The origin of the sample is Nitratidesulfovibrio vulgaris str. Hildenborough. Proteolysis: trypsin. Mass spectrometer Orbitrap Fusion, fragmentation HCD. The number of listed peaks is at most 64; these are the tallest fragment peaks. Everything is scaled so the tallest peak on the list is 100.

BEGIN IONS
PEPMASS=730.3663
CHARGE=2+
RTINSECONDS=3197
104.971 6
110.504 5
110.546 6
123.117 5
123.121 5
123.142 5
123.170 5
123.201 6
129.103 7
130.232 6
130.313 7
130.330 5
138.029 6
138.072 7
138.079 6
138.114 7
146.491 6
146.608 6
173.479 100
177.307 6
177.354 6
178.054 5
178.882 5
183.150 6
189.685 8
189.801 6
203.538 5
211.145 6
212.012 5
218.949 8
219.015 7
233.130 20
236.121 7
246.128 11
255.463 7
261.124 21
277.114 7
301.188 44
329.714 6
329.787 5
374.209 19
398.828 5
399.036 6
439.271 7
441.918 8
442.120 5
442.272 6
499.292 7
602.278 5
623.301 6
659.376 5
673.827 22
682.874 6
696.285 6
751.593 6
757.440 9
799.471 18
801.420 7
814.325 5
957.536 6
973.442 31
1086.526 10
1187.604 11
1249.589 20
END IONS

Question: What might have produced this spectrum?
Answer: IPYINEAC(cam)PTPGK - confident

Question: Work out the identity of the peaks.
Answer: 301.188: y3, 499.292: y5, 973.442: y9, 1086.526: y10, 1249.589: y11, 673.827: y12++, 211.145: b2, 374.209: b3, 801.420: b7, 129.103: y1-H2O, 183.150: a2

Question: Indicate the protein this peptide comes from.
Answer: sulfate adenylyltransferase (sat, Q72CI8), residues 326 to 338.

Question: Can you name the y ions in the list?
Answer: y3, y5, y9, y10, y11 and y12.

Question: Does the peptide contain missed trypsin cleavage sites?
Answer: No.

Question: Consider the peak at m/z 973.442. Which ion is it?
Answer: That peak, m/z 973.442, is y9: the last 9 residues (NEACPTPGK), charge 1+.